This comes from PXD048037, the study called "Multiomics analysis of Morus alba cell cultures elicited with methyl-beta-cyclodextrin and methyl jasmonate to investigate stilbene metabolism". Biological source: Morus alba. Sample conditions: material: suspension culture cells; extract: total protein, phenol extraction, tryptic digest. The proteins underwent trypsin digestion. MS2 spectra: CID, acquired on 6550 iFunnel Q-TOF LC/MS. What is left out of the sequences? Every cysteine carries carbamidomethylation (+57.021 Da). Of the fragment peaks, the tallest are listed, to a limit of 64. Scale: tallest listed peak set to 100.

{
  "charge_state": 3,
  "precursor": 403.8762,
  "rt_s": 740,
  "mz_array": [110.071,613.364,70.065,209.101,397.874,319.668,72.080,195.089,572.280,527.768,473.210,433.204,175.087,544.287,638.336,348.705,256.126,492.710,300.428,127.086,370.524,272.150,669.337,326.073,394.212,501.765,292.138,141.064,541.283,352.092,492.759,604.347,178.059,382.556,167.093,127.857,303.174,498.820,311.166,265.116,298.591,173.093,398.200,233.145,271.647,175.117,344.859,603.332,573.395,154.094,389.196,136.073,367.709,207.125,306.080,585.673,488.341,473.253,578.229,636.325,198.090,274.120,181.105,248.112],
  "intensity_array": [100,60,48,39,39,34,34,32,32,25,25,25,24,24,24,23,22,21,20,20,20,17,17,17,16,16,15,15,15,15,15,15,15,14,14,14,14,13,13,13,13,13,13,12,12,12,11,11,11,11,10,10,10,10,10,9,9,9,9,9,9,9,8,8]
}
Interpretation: HATYVPHTAGR
Posterior probability: 99%
Modifications: none
Intensity explained: 42%
Backbone bonds with an ion: 6 of 10
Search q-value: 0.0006
Precursor neutral mass: 1208.607 Da
Identified fragments: 70.07 -> imm. P, 72.08 -> imm. V, 110.07 -> imm. H, 136.07 -> imm. Y, 175.12 -> y1+, 181.11 -> a2+, 209.10 -> b2+, 265.12 -> int(TY), 292.14 -> b3-H2O+, 303.17 -> y3+, 319.67 -> y6++, 397.87 -> parent-H2O+++, 398.20 -> parent-NH3+++, 473.21 -> b4+, 527.77 -> y10-H2O++, 541.28 -> y5+, 572.28 -> b5+, 638.34 -> y6+, 669.34 -> b6+